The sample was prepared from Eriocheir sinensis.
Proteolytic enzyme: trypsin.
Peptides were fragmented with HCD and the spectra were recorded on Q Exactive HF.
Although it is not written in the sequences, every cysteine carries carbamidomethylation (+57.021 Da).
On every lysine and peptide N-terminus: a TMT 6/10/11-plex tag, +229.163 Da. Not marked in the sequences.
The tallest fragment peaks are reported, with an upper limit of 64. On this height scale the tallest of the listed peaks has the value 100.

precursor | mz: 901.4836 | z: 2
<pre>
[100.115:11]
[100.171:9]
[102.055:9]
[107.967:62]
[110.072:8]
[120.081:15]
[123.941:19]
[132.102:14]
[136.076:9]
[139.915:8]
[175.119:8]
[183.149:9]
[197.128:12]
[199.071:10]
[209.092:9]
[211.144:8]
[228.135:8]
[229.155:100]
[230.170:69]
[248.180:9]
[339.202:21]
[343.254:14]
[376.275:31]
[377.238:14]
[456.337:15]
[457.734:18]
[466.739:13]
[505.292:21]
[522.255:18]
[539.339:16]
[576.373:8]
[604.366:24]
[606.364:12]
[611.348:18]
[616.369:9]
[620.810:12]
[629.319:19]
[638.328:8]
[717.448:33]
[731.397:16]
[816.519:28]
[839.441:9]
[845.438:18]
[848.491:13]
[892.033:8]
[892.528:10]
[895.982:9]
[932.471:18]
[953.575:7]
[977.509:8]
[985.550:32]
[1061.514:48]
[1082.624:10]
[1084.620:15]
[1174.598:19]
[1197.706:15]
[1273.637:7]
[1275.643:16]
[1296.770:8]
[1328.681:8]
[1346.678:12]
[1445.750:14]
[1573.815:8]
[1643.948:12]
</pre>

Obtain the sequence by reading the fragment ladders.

Neutral precursor mass: 1800.953 Da, from m/z 901.4836 at charge 2+.

Reading the b ions from the N-terminus, with a proton (1.007) as the start:
b1 343.254: +342.247 = L/I with the terminal +229.16
b2 456.337: +113.083 = L/I
b3 616.369: +160.032 = C(+57.02)
b4 731.397: +115.028 = D
b5 845.438: +114.041 = N
b6 932.471: +87.033 = S
b7 1061.514: +129.043 = E
b8 1174.598: +113.084 = L/I
b9 1275.643: +101.045 = T
b10 1346.678: +71.035 = A
b11 1445.750: +99.072 = V
b12 1573.815: +128.065 = Q
From the end of the b ladder to the whole peptide (MH+, less water): 210.13 = a gap that could be L/I + P

Putting the steps together: LLCDNSELTAVQ{210.13}. This is not a full sequence. L stands for leucine or isoleucine, which have the same mass.

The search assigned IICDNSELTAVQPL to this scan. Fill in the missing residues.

PL weighs 210.137, for the gap of 210.13.
Calculated mass 1800.949 Da; observed 1800.953 Da.

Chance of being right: 0.99
Peak identities: {"132.102": "y1", "229.155": "y2", "343.254": "b1", "456.337": "b2", "616.369": "b3", "731.397": "b4", "845.438": "b5", "932.471": "b6", "1061.514": "b7", "1174.598": "b8", "1275.643": "b9", "1346.678": "b10", "1445.750": "b11", "1573.815": "b12", "211.144": "y2-H2O", "339.202": "y3-H2O", "1328.681": "b10-H2O", "102.055": "imm(E)", "230.170": "cleaved tag"}